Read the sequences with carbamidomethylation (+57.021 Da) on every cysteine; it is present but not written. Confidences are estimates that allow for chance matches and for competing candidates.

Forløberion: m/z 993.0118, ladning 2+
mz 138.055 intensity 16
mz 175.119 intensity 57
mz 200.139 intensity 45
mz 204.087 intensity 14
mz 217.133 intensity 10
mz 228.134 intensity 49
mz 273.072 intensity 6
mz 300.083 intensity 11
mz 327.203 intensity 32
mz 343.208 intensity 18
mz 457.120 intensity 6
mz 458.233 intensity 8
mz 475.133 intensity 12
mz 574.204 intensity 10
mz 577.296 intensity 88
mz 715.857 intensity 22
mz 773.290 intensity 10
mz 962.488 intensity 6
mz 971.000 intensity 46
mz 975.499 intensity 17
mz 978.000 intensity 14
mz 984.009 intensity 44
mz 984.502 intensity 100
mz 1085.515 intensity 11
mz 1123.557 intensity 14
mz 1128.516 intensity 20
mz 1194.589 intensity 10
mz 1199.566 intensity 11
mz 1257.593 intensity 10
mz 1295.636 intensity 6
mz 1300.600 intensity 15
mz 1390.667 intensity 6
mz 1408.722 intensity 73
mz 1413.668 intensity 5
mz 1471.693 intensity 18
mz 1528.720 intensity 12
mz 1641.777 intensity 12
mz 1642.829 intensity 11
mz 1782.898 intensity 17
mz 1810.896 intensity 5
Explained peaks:
mz,ion
175.119,y1
200.139,a2
228.134,b2
327.203,b3
577.296,b5
984.009,precursor-H2O²⁺
984.502,precursor-NH3²⁺
1123.557,y10
1194.589,y11
1295.636,y12
1408.722,y13
1641.777,y15-NH3
1782.898,a17
1810.896,b17
Rank 1: NIVLDLTAPSGITWGSYR, carrying a sodium ion in place of a proton (+21.982 Da) at an undetermined site, weak, 40%
Neutral mass: 1984.009 Da

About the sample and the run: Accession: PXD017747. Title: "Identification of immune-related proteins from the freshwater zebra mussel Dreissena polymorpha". Sample from Dreissena polymorpha. Proteolysis was carried out with trypsin. For these measurements the instrument was Q Exactive HF.